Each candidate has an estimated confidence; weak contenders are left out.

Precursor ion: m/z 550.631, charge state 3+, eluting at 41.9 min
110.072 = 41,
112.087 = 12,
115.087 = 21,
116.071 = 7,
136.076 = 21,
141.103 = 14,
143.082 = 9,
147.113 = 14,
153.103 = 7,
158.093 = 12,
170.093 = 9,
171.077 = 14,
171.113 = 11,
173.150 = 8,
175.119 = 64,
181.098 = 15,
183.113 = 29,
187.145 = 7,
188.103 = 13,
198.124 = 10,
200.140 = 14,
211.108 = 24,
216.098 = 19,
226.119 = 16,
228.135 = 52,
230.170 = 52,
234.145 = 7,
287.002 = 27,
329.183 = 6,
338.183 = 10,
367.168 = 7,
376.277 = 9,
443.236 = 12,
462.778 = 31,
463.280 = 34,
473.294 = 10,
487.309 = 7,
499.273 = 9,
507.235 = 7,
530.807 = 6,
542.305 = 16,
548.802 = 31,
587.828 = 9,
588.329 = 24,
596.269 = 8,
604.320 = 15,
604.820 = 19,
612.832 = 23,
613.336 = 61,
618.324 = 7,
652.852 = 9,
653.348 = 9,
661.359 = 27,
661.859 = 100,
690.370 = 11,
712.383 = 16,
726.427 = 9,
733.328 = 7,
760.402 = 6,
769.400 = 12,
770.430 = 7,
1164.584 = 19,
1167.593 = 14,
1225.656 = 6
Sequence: INTPQGDK(+229.16)QTYR 99%
Chemical formula: C68[13C]4H117N20[15N]O23
Calculated mass: 1648.8736 Da
Bonds covered: 8 of 11
Protein's organism: Drosophila melanogaster
Measured neutral mass: 1648.871 Da
Assigned peaks:
175.119	y1
228.135	b2
230.170	cleaved tag
463.280	y5²⁺ M+1
462.778	y5²⁺
548.802	y7²⁺
661.359	y9²⁺
211.108	b2-NH3
612.832	y8²⁺
136.076	Imm-Y
604.820	y8-NH3²⁺ M+1
542.305	b8²⁺
604.320	y8-NH3²⁺
200.140	a2
158.093	y1-NH3
112.087	Imm-R-NH3
338.183	y2
653.348	y9-NH3²⁺ M+1
652.852	y9-NH3²⁺
329.183	b3

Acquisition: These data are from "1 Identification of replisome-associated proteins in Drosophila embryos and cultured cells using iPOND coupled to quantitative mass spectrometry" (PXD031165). Sampled organism(s): Drosophila melanogaster. Sample conditions: extract: iPOND streptavidin pull-down of EdU-labelled nascent chromatin; multiplexed conditions: EdU pulse and thymidine chase replicates. The peptides come from proteins digested with trypsin. The technique used to fragment the peptides was HCD.